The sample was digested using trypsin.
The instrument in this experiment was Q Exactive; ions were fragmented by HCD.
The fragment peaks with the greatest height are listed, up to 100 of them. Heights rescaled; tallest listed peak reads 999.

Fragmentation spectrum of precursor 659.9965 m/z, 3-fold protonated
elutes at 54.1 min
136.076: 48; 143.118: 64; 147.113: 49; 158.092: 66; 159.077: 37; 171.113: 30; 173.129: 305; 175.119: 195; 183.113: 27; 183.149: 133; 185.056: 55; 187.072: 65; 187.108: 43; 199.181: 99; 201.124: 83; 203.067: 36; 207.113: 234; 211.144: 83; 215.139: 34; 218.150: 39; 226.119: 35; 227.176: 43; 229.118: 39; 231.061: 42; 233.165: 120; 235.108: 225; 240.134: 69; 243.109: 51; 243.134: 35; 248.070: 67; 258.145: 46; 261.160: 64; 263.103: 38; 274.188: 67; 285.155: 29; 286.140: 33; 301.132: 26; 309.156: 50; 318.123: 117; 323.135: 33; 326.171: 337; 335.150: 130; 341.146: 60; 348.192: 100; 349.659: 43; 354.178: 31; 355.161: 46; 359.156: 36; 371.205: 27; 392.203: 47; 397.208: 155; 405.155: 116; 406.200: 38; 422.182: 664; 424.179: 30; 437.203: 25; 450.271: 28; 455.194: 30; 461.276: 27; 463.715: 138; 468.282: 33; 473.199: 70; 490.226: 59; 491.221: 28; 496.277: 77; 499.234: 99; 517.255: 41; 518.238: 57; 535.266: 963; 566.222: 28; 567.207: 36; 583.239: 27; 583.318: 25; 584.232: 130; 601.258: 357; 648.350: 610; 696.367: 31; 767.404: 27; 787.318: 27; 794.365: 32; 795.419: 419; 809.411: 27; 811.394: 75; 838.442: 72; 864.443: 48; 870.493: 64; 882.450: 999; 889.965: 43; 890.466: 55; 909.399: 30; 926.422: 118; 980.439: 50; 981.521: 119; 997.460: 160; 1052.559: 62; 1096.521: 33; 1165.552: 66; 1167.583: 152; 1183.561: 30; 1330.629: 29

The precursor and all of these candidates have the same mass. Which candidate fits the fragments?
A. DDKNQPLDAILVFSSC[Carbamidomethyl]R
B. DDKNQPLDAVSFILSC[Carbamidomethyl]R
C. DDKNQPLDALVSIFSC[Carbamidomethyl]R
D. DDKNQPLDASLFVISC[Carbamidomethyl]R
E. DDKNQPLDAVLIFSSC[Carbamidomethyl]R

Option B: DDKNQPLDAVSFILSC[Carbamidomethyl]R. The matched b and y ions number 18 for A, 25 for B, 18 for C, 19 for D and 20 for E.

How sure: very strong
Peaks accounted for:
mz,ion
175.12,y1
335.15,y2
422.18,y3
535.27,y4
648.35,y5
795.42,y6
882.45,y7
981.52,y8
1052.56,y9
1167.58,y10
231.06,b2
359.16,b3
473.20,b4
601.26,b5
301.13,b5++
349.66,b6++
811.39,b7
406.20,b7++
926.42,b8
463.72,b8++
997.46,b9
499.23,b9++
1096.52,b10
1183.56,b11
1330.63,b12
158.09,y1-NH3
318.12,y2-NH3
405.16,y3-NH3
517.26,y4-H2O
518.24,y4-NH3
864.44,y7-H2O
341.15,b3-H2O
455.19,b4-H2O
584.23,b5-NH3
794.37,b7-NH3
909.40,b8-NH3
980.44,b9-NH3
490.23,b9-H2O++
1165.55,b11-H2O
203.07,a2
143.12,AV-CO internal
159.08,DA-CO internal
171.11,AV internal
173.13,LS-CO internal
183.11,LS-H2O internal
183.15,PL-CO internal
187.07,DA internal
187.11,VS internal
199.18,IL-CO internal
201.12,LS internal
207.11,SF-CO internal
211.14,PL internal
226.12,QP internal
227.18,IL internal
229.12,LD internal
233.17,FI-CO internal
235.11,SF internal
240.13,AVS-H2O internal
243.11,NQ internal
248.07,SC[Carbamidomethyl] internal
258.15,AVS internal
261.16,FI internal
286.14,DAV internal
326.17,PLD internal
348.19,SFI internal
371.21,KNQ internal
397.21,PLDA internal
461.28,SFIL internal
496.28,PLDAV internal